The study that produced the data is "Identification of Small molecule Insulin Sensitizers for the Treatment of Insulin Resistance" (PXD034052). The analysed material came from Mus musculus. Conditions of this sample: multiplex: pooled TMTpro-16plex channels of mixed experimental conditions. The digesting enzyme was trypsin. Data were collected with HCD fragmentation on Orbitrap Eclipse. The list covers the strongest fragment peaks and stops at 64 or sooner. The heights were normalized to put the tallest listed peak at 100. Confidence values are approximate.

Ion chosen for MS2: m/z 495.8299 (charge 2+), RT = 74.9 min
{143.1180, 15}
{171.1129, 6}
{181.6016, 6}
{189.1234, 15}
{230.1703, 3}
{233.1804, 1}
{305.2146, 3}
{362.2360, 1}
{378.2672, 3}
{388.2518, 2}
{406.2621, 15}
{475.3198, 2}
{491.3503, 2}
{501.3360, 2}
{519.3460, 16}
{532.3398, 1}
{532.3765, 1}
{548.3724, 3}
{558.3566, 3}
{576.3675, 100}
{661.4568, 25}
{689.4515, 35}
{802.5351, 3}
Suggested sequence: (+304.21)-TLGILGL
Confidence: 0.70
Other candidates: (+304.21)-TLGIIGL, 0.30
The sequence fits with Ile and with Leu.
Annotated peaks for the leading candidate: 171.1129 -> y2-H2O | 189.1234 -> y2 | 305.2146 -> cleaved tag | 378.2672 -> a1 | 406.2621 -> b1 | 491.3503 -> a2 | 501.3360 -> b2-H2O | 519.3460 -> b2 | 548.3724 -> a3 | 558.3566 -> b3-H2O | 576.3675 -> b3 | 661.4568 -> a4 | 689.4515 -> b4 | 802.5351 -> b5